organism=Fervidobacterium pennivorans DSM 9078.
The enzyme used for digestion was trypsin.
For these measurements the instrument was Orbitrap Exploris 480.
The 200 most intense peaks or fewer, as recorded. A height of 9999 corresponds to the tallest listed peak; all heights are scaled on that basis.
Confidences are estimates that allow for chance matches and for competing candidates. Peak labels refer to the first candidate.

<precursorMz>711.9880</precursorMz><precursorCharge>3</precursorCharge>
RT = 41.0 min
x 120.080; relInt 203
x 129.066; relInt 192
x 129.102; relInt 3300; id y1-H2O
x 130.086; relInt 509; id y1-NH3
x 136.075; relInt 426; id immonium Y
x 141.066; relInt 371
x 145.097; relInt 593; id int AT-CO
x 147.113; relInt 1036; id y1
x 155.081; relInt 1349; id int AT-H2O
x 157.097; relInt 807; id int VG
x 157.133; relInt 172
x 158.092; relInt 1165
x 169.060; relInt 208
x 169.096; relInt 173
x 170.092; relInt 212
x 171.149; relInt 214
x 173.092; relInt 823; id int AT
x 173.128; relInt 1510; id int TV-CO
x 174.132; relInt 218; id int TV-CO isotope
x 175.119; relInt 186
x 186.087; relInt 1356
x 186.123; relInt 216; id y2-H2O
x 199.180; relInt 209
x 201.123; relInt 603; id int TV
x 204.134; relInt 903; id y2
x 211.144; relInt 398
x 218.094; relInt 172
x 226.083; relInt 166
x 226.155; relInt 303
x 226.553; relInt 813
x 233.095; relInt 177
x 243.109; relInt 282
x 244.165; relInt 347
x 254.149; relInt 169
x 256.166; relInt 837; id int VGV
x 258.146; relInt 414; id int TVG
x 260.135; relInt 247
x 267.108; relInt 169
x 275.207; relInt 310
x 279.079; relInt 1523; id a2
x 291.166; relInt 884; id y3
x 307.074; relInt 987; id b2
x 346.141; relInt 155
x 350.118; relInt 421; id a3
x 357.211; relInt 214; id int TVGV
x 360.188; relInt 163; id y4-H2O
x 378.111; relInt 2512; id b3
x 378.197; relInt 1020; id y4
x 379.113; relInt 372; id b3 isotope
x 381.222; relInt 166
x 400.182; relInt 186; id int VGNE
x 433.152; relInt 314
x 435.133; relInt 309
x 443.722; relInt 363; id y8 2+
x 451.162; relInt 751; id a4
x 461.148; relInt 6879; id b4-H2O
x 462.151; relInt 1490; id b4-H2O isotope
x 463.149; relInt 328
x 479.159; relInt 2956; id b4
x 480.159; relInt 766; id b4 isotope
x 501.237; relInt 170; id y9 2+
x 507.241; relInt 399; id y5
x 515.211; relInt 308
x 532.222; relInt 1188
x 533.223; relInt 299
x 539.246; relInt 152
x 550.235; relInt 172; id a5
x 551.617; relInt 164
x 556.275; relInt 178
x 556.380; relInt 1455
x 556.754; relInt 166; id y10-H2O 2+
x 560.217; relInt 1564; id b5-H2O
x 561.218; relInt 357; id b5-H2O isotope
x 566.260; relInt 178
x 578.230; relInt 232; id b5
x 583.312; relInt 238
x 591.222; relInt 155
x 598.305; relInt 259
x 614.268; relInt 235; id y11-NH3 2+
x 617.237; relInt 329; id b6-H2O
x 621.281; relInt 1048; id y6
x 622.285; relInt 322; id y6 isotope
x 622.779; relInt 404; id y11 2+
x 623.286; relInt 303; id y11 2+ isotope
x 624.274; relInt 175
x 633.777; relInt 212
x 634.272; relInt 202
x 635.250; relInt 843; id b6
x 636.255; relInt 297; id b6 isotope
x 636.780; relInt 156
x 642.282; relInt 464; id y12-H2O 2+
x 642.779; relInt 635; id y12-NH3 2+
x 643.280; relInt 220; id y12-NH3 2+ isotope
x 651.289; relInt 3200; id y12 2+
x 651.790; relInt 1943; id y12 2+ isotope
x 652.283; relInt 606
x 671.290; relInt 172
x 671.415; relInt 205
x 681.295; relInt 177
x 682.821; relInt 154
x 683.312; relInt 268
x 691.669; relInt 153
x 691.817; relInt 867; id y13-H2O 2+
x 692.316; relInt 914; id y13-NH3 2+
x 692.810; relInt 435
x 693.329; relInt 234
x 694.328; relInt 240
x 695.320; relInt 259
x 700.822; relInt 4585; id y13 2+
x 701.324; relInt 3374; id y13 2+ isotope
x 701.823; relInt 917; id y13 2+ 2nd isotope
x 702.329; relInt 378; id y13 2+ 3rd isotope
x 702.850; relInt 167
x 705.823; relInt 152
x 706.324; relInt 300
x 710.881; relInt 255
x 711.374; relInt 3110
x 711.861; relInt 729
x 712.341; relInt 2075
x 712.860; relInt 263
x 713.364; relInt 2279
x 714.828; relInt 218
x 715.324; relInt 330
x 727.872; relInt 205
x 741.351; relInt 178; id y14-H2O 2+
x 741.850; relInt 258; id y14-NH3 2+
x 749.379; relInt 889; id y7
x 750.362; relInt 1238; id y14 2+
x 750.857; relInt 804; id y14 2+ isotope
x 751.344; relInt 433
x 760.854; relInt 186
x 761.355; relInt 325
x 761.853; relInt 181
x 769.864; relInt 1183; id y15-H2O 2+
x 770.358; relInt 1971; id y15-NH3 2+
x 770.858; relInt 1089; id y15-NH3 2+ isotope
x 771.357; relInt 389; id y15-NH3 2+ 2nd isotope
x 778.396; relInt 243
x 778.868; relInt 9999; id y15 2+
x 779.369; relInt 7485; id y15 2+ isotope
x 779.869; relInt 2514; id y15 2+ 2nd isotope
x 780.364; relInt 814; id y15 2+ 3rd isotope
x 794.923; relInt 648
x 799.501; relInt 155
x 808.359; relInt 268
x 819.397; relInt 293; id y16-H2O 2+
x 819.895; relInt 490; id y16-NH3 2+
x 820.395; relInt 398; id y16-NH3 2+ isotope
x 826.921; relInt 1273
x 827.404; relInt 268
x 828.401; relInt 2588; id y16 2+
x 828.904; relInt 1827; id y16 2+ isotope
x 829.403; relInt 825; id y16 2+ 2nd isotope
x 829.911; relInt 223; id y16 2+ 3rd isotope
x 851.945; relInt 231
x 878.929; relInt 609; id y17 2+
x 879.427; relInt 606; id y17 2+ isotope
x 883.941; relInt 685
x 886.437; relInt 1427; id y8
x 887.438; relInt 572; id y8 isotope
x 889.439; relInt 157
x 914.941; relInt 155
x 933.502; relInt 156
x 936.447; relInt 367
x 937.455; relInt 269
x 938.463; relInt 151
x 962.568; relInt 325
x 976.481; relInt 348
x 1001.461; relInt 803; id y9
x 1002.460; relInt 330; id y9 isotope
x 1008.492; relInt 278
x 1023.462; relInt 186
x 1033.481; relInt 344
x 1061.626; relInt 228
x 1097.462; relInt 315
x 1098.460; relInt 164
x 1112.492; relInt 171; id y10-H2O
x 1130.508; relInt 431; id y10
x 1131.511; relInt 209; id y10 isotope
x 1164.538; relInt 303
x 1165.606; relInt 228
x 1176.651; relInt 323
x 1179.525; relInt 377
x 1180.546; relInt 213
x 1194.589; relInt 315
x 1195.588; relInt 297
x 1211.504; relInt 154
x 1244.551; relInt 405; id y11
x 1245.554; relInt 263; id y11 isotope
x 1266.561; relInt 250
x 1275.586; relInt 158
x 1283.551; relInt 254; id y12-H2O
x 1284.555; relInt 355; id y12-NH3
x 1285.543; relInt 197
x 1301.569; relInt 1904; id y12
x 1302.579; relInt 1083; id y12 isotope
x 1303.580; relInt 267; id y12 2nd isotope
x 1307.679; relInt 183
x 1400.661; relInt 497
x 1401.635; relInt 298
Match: C[Pyro-carbamidomethyl]YATVGVVGNEDHKNESSGK
Confidence: moderate, 75%
Neutral mass: 2132.942 Da